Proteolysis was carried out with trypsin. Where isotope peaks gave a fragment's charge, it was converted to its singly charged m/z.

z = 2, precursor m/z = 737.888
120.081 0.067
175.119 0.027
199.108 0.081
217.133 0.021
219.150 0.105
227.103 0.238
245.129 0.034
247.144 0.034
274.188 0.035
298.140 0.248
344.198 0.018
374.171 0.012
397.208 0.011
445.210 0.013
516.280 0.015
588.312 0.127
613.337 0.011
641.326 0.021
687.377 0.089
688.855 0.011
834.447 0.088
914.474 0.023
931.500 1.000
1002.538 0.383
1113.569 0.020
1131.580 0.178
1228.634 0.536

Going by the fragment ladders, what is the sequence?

Neutral mass 1473.761 Da (precursor m/z 737.888, 2+).

Start at 19.018 (water plus a proton) and follow the y series from the C-terminus:
y1 175.119: +156.101 = R
y2 274.188: +99.069 = V
y 588.312: +314.124 = possibly Q + W
y 687.377: +99.065 = V
y 834.447: +147.070 = F
y 931.500: +97.053 = P
y 1002.538: +71.038 = A
y 1131.580: +129.042 = E
y 1228.634: +97.054 = P
The gap from the last y ion to the whole peptide (MH+) is 246.13, which corresponds to possibly F + V

With a proton (1.007) as the starting point, the b ladder from the N-terminus reads:
b2 247.144: +246.137 = possibly F + V
b3 344.198: +97.054 = P
b 641.326: +297.128 = a gap of unknown composition

Sequence with mass gaps: <246.137>PEAPFV<314.124>VR.

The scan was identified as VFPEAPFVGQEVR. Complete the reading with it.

246.137: VF, 246.137 by calculation
314.124: GQE, 314.123 by calculation
Whole peptide: calculated 1473.762 Da, measured 1473.761.

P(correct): 0.99
Peak labels: imm(F) 120.081, y1 175.119, internal PE-CO 199.108, internal FP-CO 217.133, a2 219.150, internal PE 227.103, internal FP 245.129, b2 247.144, y2 274.188, internal PEA 298.140, b3 344.198, internal FPE 374.171, internal FPEA 445.210, y5 588.312, a6 613.337, b6 641.326, y6 687.377, y7 834.447, y8-NH3 914.474, y8 931.500, y9 1002.538, y10-H2O 1113.569, y10 1131.580, y11 1228.634